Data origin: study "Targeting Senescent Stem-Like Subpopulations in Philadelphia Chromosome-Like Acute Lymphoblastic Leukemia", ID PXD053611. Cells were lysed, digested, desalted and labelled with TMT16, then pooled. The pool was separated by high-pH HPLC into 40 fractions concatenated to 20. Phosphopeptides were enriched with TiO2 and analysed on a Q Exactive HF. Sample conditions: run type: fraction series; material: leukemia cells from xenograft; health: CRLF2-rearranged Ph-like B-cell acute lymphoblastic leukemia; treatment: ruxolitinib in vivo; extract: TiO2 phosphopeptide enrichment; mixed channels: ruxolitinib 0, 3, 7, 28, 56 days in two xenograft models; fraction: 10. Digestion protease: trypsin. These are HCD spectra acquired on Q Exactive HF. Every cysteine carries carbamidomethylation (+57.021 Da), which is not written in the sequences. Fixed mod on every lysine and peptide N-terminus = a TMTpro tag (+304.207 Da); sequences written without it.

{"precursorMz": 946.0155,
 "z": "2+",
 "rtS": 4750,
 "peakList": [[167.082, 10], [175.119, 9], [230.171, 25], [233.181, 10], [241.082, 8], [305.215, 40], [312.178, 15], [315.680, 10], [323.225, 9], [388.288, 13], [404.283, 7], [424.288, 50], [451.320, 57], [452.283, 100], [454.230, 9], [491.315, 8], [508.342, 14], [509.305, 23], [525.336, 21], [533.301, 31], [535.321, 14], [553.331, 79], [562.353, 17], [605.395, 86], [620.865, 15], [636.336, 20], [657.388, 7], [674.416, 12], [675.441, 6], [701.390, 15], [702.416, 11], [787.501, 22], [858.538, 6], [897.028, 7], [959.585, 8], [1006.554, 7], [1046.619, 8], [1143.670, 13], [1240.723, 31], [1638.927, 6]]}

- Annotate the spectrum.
  305.22 whole tag; 424.29 a1; 451.32 y1; 452.28 b1; 454.23 internal-PPSTA; 491.32 y2-NH3; 508.34 y2; 525.34 a2; 535.32 b2-H2O; 553.33 b2; 605.40 y3; 620.87 y10-H3PO4++; 674.42 y4-H3PO4; 787.50 y5-H3PO4; 858.54 y6-H3PO4; 897.03 prec-H3PO4++; 959.59 y7-H3PO4; 1006.55 b7; 1046.62 y8-H3PO4; 1143.67 y9-H3PO4; 1240.72 y10-H3PO4

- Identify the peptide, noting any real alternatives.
    FTPPSTALS(ph)PGK (confidence 99%)

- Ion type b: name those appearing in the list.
  b1, b2 and b7.

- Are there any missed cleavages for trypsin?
  It has none.

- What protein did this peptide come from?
  Runt-related transcription factor 1 (Runx1, Q03347), residues 13 to 24.